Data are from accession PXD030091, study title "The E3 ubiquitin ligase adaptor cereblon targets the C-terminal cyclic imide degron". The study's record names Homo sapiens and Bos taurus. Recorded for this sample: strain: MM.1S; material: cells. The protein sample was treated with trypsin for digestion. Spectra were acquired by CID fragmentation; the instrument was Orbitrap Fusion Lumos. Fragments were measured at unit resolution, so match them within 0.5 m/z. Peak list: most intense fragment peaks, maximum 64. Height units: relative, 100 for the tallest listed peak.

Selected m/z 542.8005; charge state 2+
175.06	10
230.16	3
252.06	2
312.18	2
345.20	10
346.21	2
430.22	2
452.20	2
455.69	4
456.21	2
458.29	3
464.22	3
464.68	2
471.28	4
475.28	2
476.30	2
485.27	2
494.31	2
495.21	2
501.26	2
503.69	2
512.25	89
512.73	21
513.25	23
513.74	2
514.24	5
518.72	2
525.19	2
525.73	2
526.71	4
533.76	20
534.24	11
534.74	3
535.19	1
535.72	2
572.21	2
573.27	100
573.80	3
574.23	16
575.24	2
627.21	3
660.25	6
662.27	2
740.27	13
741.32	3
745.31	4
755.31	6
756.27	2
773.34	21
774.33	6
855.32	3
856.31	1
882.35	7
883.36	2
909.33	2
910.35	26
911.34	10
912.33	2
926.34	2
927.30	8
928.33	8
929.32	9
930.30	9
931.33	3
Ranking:
  (+229.16)-DLDSLHR: 0.99
Theoretical neutral mass: 1083.5876 Da
Backbone bonds with an ion: 6 of 6
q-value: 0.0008
Neutral mass: 1083.586 Da
Explained peaks: {"175.06": "y1", "312.18": "y2", "345.20": "b1", "458.29": "b2", "494.31": "y4-H2O", "512.25": "y4", "533.76": "p-H2O²⁺", "573.27": "b3", "627.21": "y5", "660.25": "b4", "740.27": "y6", "741.32": "y6 iso1", "755.31": "b5-H2O", "756.27": "b5-H2O iso1", "773.34": "b5", "774.33": "b5 iso1", "910.35": "b6", "911.34": "b6 iso1"}